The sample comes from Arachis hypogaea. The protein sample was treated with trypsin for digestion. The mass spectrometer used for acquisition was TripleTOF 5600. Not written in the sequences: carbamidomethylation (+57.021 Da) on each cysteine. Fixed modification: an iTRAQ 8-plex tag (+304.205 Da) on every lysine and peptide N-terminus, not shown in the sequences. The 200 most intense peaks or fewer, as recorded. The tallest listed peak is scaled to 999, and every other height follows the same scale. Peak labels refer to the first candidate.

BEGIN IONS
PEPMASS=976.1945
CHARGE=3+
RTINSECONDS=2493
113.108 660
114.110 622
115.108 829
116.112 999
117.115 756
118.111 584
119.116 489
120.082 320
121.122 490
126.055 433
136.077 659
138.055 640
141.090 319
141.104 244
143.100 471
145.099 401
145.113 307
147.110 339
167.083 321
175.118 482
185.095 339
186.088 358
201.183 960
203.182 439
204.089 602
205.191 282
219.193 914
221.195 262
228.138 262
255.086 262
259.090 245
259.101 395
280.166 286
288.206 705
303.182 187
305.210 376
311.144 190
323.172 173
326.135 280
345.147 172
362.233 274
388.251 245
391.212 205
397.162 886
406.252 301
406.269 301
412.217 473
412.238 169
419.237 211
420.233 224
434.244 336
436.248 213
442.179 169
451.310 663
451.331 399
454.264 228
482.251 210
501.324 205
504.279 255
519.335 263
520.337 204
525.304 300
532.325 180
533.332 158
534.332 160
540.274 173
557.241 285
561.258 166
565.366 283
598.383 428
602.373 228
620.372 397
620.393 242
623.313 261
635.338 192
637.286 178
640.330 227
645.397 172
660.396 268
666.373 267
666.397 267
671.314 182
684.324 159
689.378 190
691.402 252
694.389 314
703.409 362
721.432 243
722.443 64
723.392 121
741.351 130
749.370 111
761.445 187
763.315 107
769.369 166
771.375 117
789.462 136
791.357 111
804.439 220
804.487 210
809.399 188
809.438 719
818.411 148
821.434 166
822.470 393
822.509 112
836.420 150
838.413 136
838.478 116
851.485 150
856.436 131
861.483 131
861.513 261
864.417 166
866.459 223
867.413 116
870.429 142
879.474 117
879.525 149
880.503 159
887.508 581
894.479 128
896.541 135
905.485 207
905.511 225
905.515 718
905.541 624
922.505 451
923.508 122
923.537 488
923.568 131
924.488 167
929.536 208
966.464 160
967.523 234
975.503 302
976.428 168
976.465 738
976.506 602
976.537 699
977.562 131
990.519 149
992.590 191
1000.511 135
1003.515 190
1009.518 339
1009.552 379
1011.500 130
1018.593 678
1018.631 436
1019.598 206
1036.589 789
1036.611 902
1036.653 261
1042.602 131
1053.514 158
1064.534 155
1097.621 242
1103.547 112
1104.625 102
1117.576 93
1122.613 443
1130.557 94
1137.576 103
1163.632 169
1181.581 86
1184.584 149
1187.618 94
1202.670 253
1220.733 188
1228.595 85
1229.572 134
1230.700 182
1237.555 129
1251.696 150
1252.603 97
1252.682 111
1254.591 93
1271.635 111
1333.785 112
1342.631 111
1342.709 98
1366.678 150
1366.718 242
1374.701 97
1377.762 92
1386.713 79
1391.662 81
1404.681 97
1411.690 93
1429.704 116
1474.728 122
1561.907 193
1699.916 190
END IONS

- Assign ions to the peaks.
  reporter ion	113.108
reporter ion	114.110
reporter ion	115.108
reporter ion	116.112
reporter ion	117.115
reporter ion	118.111
reporter ion	119.116
reporter ion	121.122
cleaved tag	305.210
b1	406.252
internal-PSLN	412.217
y1	451.310
b2-H2O	501.324
b2	519.335
internal-PSLNI	525.304
y2	565.366
b3-H2O	602.373
b3	620.393
internal-PSLNID	640.330
y3	694.389
b4	721.432
b5-H2O	804.487
y4	809.438
b5	822.470
y5-NH3	905.485
b6-H2O	905.515
y5	922.505
y5 isotope	923.508
b6	923.537
y6	1009.552
b7-H2O	1018.593
b7-H2O isotope	1019.598
b7	1036.611
y7-H2O	1104.625
y7	1122.613
b9-H2O	1202.670
y20-NH3^2	1252.682
b10	1333.785
y9	1366.718

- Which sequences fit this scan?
  1. TITTTTLPSLNIDELSIDENK 0.99

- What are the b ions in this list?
  b1, b2, b3, b4, b5, b6, b7 and b10.

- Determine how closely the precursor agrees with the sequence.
  Expected m/z 976.2075; deviation -13.4 ppm.

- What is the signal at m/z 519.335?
  The annotation at m/z 519.335 is b2, which stands for the first 2 residues (TI), charge 1+.

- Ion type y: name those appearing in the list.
  y1, y2, y3, y4, y5, y6, y7 and y9.